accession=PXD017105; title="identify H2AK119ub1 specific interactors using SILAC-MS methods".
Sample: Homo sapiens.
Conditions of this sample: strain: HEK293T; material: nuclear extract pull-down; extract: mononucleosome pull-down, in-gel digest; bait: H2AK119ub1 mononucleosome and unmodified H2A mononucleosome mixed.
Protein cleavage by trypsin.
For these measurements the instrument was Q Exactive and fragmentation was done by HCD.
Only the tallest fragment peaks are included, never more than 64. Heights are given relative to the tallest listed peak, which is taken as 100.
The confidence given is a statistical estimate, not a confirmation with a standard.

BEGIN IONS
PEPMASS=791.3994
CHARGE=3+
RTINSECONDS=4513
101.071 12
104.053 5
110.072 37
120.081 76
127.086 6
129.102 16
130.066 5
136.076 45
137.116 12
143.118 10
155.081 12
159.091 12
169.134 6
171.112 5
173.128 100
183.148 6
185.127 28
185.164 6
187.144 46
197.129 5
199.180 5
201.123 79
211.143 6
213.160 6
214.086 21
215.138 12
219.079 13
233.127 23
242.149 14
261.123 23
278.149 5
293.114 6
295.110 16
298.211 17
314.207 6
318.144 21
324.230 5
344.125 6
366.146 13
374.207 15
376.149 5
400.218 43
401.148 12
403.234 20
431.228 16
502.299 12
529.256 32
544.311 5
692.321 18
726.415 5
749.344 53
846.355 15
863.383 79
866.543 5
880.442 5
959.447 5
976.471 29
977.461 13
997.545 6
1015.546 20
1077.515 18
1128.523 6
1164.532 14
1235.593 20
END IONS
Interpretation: SLLGPYLVFM[+15.9949]ASTINGYEGTGR[+10.0083]
Reliability: 0.99
Other possibilities: none close
Theoretical neutral mass: 2371.1758 Da
Precursor error: +0.3 ppm
Explained intensity: 77%
Backbone bonds with an ion: 13 of 21
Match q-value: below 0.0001
Source protein: RNA cytidine acetyltransferase (NAT10, Q9H0A0)
Residues: 400-421
Taxon: Homo sapiens
Neutral mass: 2371.176 Da
Residues whose order the peaks leave open: S1-L2, G4-M10, G19-T20
Identified fragments:
  185.127 y1
  242.149 y2
  400.218 y4
  529.256 y5
  692.321 y6
  749.344 y7
  863.383 y8
  976.471 y9
  1077.515 y10
  1164.532 y11
  1235.593 y12
  201.123 b2
  314.207 b3
  846.355 y8-NH3
  959.447 y9-NH3
  726.415 b7-H2O
  173.128 a2
  127.086 internal GP-CO
  143.118 internal LG-CO
  155.081 internal GP
  171.112 internal LG
  185.164 internal LV-CO
  187.144 internal TI-CO
  197.129 internal TI-H2O
  213.160 internal LV
  215.138 internal TI
  219.079 internal M[+15.9949]A
  233.127 internal PY-CO
  261.123 internal PY
  293.114 internal YE
  295.110 internal FM[+15.9949]
  318.144 internal GPY
  366.146 internal FM[+15.9949]A
  374.207 internal PYL
  431.228 internal LGPY
  104.053 immonium M
  120.081 immonium F
  136.076 immonium Y